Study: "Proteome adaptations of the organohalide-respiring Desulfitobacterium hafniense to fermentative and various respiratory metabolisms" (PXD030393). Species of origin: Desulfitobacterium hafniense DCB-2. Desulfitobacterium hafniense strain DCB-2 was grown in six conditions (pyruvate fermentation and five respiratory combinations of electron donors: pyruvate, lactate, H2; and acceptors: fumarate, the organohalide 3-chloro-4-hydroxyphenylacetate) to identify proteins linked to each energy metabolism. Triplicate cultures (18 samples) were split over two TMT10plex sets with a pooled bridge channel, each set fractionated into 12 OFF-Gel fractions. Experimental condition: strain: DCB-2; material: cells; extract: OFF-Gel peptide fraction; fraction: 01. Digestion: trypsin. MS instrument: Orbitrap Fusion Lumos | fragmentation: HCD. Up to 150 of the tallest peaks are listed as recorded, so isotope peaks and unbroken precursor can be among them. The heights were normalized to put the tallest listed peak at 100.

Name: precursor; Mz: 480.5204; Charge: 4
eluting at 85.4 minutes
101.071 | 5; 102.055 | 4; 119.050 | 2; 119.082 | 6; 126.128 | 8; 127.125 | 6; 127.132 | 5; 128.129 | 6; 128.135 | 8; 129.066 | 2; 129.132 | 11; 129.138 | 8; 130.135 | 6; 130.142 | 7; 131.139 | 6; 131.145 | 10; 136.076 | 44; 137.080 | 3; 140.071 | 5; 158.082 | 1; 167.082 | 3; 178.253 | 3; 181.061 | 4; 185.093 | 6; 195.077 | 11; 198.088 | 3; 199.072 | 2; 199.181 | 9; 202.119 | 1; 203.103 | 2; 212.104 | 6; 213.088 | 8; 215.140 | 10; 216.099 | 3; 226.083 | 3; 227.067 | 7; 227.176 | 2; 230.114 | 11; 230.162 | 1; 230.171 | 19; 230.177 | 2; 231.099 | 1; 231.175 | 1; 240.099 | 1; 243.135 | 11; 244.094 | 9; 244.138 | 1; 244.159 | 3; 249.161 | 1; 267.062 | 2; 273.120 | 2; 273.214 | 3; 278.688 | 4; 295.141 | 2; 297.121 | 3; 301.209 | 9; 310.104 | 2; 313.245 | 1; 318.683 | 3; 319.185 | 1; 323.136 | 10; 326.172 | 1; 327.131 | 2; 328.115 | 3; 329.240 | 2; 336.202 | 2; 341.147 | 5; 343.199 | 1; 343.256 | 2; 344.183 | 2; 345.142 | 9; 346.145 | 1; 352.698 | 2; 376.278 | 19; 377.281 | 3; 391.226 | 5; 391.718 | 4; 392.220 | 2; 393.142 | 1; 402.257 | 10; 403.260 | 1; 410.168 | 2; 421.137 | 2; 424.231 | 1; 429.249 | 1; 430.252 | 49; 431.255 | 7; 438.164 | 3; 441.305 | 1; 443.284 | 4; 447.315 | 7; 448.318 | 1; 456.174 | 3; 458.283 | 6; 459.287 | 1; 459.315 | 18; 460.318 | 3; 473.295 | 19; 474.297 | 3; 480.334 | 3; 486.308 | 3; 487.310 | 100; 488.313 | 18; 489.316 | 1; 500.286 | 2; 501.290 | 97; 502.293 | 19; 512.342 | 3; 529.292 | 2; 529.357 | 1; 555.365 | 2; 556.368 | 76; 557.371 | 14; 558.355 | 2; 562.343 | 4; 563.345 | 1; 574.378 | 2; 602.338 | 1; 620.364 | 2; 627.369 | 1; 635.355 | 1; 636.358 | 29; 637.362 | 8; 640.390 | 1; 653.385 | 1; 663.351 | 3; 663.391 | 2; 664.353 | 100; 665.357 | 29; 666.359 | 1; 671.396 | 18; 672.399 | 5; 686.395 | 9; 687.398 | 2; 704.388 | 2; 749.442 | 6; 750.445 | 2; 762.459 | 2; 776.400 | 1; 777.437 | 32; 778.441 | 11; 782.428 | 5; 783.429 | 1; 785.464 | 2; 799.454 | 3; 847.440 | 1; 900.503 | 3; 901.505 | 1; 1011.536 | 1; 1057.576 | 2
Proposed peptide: [+229.1629]-AEAYLIETQDPT[-18.0106]K[+229.1629] [good]
Modified residues: a TMT 6/10/11-plex tag on the N-terminus, dehydration on T12 and a TMT 6/10/11-plex tag on K13
Elemental formula: C81[13C]8H141N17[15N]2O27
Monoisotopic mass: 1918.0453 Da
Error: +3.7 ppm
Matched intensity: 74%
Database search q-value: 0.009
Protein: Major membrane immunogen, membrane-anchored lipoprotein (Dhaf_1503, B8FP30)
Location: 116-128
Precursor neutral mass: 1918.052 Da
Residues the ladder does not order: I6-E7
Annotation: 101.071 -> immonium Q | 102.055 -> immonium E | 126.128 -> reporter ion | 127.125 -> reporter ion | 127.132 -> reporter ion | 128.129 -> reporter ion | 128.135 -> reporter ion | 129.132 -> reporter ion | 129.138 -> reporter ion | 130.135 -> reporter ion | 130.142 -> reporter ion | 131.139 -> reporter ion | 131.145 -> reporter ion | 136.076 -> immonium Y | 137.080 -> immonium Y isotope | 185.093 -> int. DP-CO | 199.181 -> int. LI-CO | 202.119 -> int. TQ-CO | 203.103 -> int. ET-CO | 212.104 -> int. TQ-H2O | 213.088 -> int. DP | 215.140 -> int. IE-CO | 216.099 -> int. QD-CO | 227.176 -> int. LI | 230.114 -> int. TQ | 230.162 -> y(2) 2+ | 230.171 -> tag ion | 231.099 -> int. ET | 231.175 -> tag ion isotope | 243.135 -> int. IE | 244.094 -> int. QD | 244.138 -> int. IE isotope | 273.214 -> a(1) | 278.688 -> y(3) 2+ | 301.209 -> b(1) | 326.172 -> int. IET-H2O | 327.131 -> int. TQD-H2O | 336.202 -> y(4) 2+ | 341.147 -> int. QDP | 344.183 -> int. IET | 345.142 -> int. TQD | 346.145 -> int. TQD isotope | 376.278 -> y(1) | 377.281 -> y(1) isotope | 391.226 -> y(5)-H2O 2+ | 391.718 -> y(5)-NH3 2+ | 392.220 -> y(5)-NH3 2+ isotope | 402.257 -> a(2) | 403.260 -> a(2) isotope | 430.252 -> b(2) | 431.255 -> b(2) isotope | 441.305 -> y(2)-H2O | 459.315 -> y(2) | 460.318 -> y(2) isotope | 473.295 -> a(3) | 474.297 -> a(3) isotope | 501.290 -> b(3) | 502.293 -> b(3) isotope | 556.368 -> y(3) | 557.371 -> y(3) isotope | 636.358 -> a(4) | 637.362 -> a(4) isotope | 653.385 -> y(4)-H2O | 664.353 -> b(4) | 665.357 -> b(4) isotope | 666.359 -> b(4) 2nd isotope | 671.396 -> y(4) | 672.399 -> y(4) isotope | 749.442 -> a(5) | 750.445 -> a(5) isotope | 777.437 -> b(5) | 778.441 -> b(5) isotope | 782.428 -> y(5)-NH3 | 783.429 -> y(5)-NH3 isotope | 799.454 -> y(5) | 900.503 -> y(6) | 901.505 -> y(6) isotope | 1011.536 -> y(7)-H2O